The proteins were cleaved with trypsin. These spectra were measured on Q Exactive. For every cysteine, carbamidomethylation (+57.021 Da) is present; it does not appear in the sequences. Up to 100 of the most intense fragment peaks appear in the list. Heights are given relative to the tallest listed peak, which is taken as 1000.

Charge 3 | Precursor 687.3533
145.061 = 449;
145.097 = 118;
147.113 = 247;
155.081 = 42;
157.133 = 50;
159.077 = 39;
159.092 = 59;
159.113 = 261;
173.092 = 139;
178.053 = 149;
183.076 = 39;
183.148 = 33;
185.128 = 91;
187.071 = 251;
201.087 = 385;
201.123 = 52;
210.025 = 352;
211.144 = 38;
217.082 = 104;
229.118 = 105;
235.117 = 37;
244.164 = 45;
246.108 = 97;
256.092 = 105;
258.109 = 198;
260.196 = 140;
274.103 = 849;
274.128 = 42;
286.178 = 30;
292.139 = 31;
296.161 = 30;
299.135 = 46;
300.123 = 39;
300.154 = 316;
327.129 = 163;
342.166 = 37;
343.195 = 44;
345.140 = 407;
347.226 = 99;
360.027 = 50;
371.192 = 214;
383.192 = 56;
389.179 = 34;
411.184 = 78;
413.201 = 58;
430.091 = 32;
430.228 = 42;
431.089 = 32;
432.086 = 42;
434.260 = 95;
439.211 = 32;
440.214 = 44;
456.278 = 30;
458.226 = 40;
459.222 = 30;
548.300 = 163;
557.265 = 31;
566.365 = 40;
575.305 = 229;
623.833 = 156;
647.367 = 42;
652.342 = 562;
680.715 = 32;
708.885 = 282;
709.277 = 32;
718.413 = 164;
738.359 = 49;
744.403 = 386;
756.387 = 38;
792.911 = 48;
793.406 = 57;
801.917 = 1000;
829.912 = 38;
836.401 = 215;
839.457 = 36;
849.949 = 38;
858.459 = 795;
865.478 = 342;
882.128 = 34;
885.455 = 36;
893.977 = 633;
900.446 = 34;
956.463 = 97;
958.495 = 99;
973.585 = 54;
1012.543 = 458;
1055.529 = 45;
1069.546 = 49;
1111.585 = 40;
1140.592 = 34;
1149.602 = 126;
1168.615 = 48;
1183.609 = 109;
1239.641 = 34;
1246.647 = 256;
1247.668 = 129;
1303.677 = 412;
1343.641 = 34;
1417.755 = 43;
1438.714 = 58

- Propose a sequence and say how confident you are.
  SGEALDAIGPHFFAVNSSLK
Certainty: 0.99
Lower-ranked matches: none in contention

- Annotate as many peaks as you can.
  147.113 -> y1, 260.196 -> y2, 347.226 -> y3, 434.260 -> y4, 548.300 -> y5, 647.367 -> y6, 718.413 -> y7, 865.478 -> y8, 1012.543 -> y9, 1149.602 -> y10, 575.305 -> y10++, 1246.647 -> y11, 623.833 -> y11++, 1303.677 -> y12, 652.342 -> y12++, 708.885 -> y13++, 744.403 -> y14++, 801.917 -> y15++, 858.459 -> y16++, 893.977 -> y17++, 958.495 -> y18++, 145.061 -> b2, 274.103 -> b3, 345.140 -> b4, 458.226 -> b5, 792.911 -> y15-H2O++, 793.406 -> y15-NH3++, 849.949 -> y16-NH3++, 885.455 -> y17-NH3++, 256.092 -> b3-H2O, 327.129 -> b4-H2O, 440.214 -> b5-H2O, 246.108 -> a3, 430.228 -> a5, 155.081 -> int(GP), 157.133 -> int(AL-CO), 159.077 -> int(GE-CO), 173.092 -> int(EA-CO), 183.076 -> int(EA-H2O), 185.128 -> int(AL), 187.071 -> int(GE), 201.087 -> int(EA), 201.123 -> int(SL), 229.118 -> int(LD), 235.117 -> int(PH), 258.109 -> int(GEA), 292.139 -> int(GPH), 300.154 -> int(ALD), 371.192 -> int(GEAL), 439.211 -> int(GPHF)

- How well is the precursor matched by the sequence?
  From the calculated m/z, 687.3531, an error of +0.3 ppm follows.